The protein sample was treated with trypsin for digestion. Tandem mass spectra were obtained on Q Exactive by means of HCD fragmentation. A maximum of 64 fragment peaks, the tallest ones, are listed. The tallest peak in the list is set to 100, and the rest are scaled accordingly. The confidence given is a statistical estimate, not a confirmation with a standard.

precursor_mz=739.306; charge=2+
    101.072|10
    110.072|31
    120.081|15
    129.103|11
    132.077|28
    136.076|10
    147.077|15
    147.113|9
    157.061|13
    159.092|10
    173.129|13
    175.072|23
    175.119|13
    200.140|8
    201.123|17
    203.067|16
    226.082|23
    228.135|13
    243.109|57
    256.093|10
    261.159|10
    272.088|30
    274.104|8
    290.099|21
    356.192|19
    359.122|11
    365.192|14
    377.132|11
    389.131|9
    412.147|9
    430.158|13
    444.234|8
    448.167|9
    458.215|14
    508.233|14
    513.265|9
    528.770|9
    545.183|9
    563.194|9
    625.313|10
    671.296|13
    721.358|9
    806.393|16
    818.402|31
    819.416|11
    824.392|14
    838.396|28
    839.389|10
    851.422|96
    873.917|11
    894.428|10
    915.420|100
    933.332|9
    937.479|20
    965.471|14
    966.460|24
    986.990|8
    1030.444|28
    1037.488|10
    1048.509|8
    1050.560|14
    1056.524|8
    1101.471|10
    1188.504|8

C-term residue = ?
R, arginine.

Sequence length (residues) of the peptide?
Its length is 12 residues.

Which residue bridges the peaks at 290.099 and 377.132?
Taking the difference yields 87.033, in agreement with serine (S), residue mass 87.032.

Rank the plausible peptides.
1. SSDSADPFYWM(ox)R 99%

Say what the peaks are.
imm F: 120.081
imm Y: 136.076
a2: 147.077
b2-H2O: 157.061
imm W: 159.092
b2: 175.072
y1: 175.119
DSA-H2O internal: 256.093
b3-H2O: 272.088
DSA internal: 274.104
b3: 290.099
b4-H2O: 359.122
b4: 377.132
DSAD internal: 389.131
b5-H2O: 430.158
y3-CH4SO: 444.234
b5: 448.167
y6++: 458.215
y3: 508.233
b6-H2O: 545.183
b6: 563.194
y4: 671.296
y6-CH4SO: 851.422
y6: 915.420
y7: 1030.444
y8-CH4SO: 1037.488
y8: 1101.471
y9: 1188.504